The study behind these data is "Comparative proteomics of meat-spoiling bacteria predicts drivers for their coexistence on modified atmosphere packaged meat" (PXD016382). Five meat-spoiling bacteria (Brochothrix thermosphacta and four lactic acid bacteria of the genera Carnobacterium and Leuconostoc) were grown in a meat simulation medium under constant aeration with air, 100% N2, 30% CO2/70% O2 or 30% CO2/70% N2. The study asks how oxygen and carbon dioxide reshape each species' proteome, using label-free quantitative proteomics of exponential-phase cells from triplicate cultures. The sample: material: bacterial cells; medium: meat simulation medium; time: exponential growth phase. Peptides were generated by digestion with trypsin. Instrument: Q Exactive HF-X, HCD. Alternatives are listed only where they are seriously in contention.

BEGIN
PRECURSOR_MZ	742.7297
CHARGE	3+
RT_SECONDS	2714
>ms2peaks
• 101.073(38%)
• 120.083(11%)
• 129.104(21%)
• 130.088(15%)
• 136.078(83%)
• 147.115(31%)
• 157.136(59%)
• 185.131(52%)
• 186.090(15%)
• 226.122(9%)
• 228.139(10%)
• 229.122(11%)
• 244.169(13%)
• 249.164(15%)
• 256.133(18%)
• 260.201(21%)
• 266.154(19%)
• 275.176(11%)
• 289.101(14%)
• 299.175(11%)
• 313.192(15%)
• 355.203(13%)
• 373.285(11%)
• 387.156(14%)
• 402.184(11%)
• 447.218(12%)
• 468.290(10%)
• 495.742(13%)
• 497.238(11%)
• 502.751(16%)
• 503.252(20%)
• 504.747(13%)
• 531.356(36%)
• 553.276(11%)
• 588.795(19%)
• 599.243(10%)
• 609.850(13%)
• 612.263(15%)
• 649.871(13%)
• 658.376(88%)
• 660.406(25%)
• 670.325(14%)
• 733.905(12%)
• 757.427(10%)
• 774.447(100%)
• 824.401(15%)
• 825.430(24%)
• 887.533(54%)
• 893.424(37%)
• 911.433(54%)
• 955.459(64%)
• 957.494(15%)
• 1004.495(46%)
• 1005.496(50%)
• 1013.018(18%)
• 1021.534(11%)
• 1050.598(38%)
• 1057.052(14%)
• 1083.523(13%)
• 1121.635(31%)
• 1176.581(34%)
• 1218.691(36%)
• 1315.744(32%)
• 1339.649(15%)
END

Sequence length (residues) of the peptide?
Its length is 21 residues.

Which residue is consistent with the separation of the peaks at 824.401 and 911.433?
Taking the difference yields 87.032, in agreement with serine (S), residue mass 87.032.

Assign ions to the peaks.
y1 = 147.115; y2 = 260.201; y3 = 373.285; y5 = 531.356; y6 = 660.406; y7 = 774.447; y8 = 887.533; y9 = 1050.598; y10 = 1121.635; y11 = 1218.691; y11++ = 609.850; y12 = 1315.744; y12++ = 658.376; y18++ = 957.494; y19++ = 1021.534; y20++ = 1057.052; b2 = 185.131; b3 = 313.192; b8 = 824.401; b9 = 911.433; b10++ = 504.747; b11++ = 553.276; b12 = 1176.581; b12++ = 588.795; b13 = 1339.649; b13++ = 670.325; y1-H2O = 129.104; y1-NH3 = 130.088; y7-NH3 = 757.427; y19-NH3++ = 1013.018; b9-H2O = 893.424; b9-H2O++ = 447.218; b10-H2O++ = 495.742; a2 = 157.136; int. LN = 228.139; int. PPA = 266.154; imm. Q = 101.073; imm. Y = 136.078

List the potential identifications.
LAQSEGHTSPPAYLNEGTLLK
Probability correct: 99%
Other possibilities: n/a